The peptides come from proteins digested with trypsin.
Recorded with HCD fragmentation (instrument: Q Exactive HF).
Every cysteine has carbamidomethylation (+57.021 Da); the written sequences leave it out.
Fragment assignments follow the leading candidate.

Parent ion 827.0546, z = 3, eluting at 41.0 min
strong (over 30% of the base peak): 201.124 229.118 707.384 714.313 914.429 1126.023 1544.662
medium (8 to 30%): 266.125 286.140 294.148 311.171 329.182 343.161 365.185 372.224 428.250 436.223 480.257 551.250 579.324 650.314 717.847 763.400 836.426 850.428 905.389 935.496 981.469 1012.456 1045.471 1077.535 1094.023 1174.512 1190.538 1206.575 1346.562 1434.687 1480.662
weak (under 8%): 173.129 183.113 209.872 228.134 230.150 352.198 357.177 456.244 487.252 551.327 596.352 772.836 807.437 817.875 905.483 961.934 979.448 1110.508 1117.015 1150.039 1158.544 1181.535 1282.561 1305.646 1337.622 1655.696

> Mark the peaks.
{"294.148": "y2 +M[+15.9949]K", "365.185": "y3 +A", "436.223": "y4 +A", "551.250": "y5 +D", "714.313": "y6 +Y", "914.429": "y8 +SI", "1045.471": "y9 +M", "1174.512": "y10 +E", "1346.562": "y12 +GD", "1544.662": "y14 +PT", "772.836": "y14(2+)", "905.389": "y16(2+) +HQ", "961.934": "y17(2+) +L", "1012.456": "y18(2+) +T", "1126.023": "y21(2+) +GGI", "1190.538": "y22(2+) +E", "229.118": "b2 +VE", "286.140": "b3 +G", "343.161": "b4 +G", "456.244": "b5 +I", "807.437": "b8 +TLH", "935.496": "b9 +Q", "1305.646": "b13", "1434.687": "b14 +E", "717.847": "b14(2+)", "230.150": "y2-CH4SO", "372.224": "y4-CH4SO", "487.252": "y5-CH4SO", "650.314": "y6-CH4SO", "763.400": "y7-CH4SO", "850.428": "y8-CH4SO", "981.469": "y9-CH4SO", "1110.508": "y10-CH4SO", "1282.561": "y12-CH4SO", "1480.662": "y14-CH4SO", "1655.696": "y15-NH3", "1094.023": "y21-CH4SO(2+)", "1117.015": "y21-H2O(2+)", "1158.544": "y22-CH4SO(2+)", "1181.535": "y22-H2O(2+)", "817.875": "b16-H2O(2+)", "201.124": "a2", "428.250": "a5", "228.134": "int GGI", "266.125": "int HQ", "329.182": "int GGIT", "352.198": "int TLH", "357.177": "int EGGI", "480.257": "int TLHQ"}

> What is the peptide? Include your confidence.
VEGGITLHQPTGDEMSIYDAAM[+15.9949]K
Posterior probability: 99%

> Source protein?
Aconitate hydratase (acnA, Q0K8F1), residues 742 to 764.